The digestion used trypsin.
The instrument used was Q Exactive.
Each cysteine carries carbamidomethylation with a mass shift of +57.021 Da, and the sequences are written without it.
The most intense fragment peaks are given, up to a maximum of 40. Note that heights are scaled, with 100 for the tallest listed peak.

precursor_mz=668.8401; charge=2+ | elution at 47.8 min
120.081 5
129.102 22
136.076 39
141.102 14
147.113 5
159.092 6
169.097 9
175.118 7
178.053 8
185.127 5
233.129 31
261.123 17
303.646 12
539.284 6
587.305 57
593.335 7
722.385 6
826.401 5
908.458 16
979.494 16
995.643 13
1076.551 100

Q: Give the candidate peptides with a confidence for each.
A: {"YPPAWEYLAAR": 0.99}

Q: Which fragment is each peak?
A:
1076.551: y9
587.305: y10++
136.076: Y immonium
233.129: a2
261.123: b2
908.458: y7
979.494: y8
141.102: PA-CO internal
169.097: PA internal
175.118: y1
593.335: y5
159.092: W immonium
722.385: y6
185.127: LA internal

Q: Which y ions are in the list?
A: y1, y5, y6, y7, y8, y9 and y10.